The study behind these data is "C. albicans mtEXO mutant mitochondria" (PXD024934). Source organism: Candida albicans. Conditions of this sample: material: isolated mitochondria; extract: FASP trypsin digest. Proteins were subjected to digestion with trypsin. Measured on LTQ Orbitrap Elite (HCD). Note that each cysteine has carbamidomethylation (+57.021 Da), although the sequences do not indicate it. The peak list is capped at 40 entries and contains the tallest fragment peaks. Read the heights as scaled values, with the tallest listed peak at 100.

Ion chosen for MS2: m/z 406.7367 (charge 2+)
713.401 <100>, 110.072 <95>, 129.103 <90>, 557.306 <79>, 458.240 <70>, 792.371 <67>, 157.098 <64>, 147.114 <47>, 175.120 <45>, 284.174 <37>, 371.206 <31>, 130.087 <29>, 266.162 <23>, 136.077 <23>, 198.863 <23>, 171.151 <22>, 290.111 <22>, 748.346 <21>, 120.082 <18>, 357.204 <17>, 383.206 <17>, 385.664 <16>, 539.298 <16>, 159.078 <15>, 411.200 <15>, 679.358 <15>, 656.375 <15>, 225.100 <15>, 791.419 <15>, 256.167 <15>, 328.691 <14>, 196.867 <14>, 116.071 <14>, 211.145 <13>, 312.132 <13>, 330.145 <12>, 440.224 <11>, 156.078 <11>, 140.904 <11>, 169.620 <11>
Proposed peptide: VGVVSSHK, confident
Chemical formula: C35H61N11O11; Error: +4.5 ppm; Share of listed intensity explained: 66%; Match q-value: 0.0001; Source protein: Dolichyl-diphosphooligosaccharide--protein glycosyltransferase subunit 1 (OST1, A0A1D8PK87); Residues: 304-311; Organism: Candida albicans; Measured neutral mass: 811.459 Da
Matched peaks: y1 (147.114), y2 (284.174), y3 (371.206), y4 (458.240), y5 (557.306), y6 (656.375), y6 2+ (328.691), y7 (713.401), y7 2+ (357.204), b2 (157.098), b3 (256.167), y1-NH3 (130.087), y2-H2O (266.162), y4-H2O (440.224), y5-H2O (539.298), a2 (129.103), internal-SH (225.100), internal-SSH (312.132), internal-VSSH (411.200), immonium H (110.072)